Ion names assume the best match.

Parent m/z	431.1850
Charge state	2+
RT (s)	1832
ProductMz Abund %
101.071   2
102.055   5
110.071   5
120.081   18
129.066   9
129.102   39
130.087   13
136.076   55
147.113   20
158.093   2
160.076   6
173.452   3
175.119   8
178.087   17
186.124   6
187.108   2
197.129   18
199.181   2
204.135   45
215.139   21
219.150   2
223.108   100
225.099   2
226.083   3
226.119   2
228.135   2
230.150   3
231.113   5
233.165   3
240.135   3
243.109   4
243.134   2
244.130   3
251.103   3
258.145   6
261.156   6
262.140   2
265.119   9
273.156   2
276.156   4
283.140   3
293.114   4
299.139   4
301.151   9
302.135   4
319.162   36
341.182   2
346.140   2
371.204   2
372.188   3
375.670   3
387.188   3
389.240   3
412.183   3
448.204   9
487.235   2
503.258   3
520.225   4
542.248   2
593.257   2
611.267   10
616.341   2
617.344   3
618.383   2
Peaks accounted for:
ion	m/z
y1 +K	147.113
y2 +G	204.135
y3 +N[+0.9840]	319.162
y4 +E	448.204
y5 +Y	611.267
b2 +SY	251.103
y1-18	129.102
y1-17	130.087
y2-18	186.124
y2-17	187.108
y3-18	301.151
y3-17	302.135
y5-18	593.257
a2	223.108
int YE-28	265.119
int YE	293.114
imm E	102.055
imm Y	136.076
Match: SYYEN[+0.9840]GK (prob. 0.99)
Elemental formula: C38H52N8O15
Theoretical neutral mass: 860.3552 Da
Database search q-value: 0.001

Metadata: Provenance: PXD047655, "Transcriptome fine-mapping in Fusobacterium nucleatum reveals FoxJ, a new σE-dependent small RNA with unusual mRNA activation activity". Taxon: Fusobacterium nucleatum subsp. nucleatum ATCC 23726. Sample details: strain: ATCC 23726; material: cells; genome: NZ_CP028109.1. The sample was digested using trypsin. The mass spectrometer used was Orbitrap Fusion, with HCD as the fragmentation method.